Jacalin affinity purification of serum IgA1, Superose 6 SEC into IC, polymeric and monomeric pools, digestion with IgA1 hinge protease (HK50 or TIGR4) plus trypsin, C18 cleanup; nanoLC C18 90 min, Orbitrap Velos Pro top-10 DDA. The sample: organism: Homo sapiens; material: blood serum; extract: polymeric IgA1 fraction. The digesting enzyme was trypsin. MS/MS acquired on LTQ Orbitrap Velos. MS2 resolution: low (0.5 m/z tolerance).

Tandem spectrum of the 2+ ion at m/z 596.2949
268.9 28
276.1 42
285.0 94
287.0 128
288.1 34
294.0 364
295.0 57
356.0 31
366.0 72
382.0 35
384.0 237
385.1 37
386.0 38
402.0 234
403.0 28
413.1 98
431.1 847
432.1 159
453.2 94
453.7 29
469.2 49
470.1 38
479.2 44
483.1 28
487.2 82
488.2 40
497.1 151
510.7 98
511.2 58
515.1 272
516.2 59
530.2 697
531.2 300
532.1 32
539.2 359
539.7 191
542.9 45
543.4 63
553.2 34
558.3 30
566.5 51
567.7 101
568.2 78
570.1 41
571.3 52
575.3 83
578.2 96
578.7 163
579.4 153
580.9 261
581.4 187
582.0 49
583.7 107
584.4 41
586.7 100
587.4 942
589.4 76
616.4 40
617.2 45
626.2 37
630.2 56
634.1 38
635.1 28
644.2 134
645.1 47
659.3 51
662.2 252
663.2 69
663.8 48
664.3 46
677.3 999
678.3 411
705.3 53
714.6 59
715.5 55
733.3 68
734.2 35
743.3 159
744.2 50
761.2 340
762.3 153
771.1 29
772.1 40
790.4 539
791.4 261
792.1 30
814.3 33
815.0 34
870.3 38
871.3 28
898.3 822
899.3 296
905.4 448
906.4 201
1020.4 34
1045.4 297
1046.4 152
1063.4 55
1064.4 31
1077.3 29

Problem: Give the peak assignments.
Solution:
- b4-H2O, 268.9
- y2-H2O, 276.1
- b4, 287.0
- y2, 294.0
- b5-H2O, 384.0
- b5-H2O 13C, 385.1
- b5, 402.0
- b5 13C, 403.0
- y3-H2O, 413.1
- y3, 431.1
- y3 13C, 432.1
- y7²⁺, 453.2
- b6-H2O, 497.1
- y8²⁺, 510.7
- b6, 515.1
- b6 13C, 516.2
- y4, 530.2
- y4 13C, 531.2
- y9²⁺, 539.2
- y10²⁺, 567.7
- parent-H2O²⁺, 587.4
- b7-H2O, 644.2
- b7-H2O 13C, 645.1
- b7, 662.2
- b7 13C, 663.2
- y5, 677.3
- y5 13C, 678.3
- a8, 733.3
- b8-H2O, 743.3
- b8-H2O 13C, 744.2
- b8, 761.2
- b8 13C, 762.3
- y6, 790.4
- y6 13C, 791.4
- a9, 870.3
- b9, 898.3
- b9 13C, 899.3
- y7, 905.4
- y7 13C, 906.4
- y8, 1020.4
- b10, 1045.4
- b10 13C, 1046.4

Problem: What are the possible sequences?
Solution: {"GGGDDLFVHFK": "99%"}

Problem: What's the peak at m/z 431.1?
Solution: The ion observed at m/z 431.1 is y3. It represents the last 3 residues (HFK), charge 1+.

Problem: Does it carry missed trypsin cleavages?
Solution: There are none.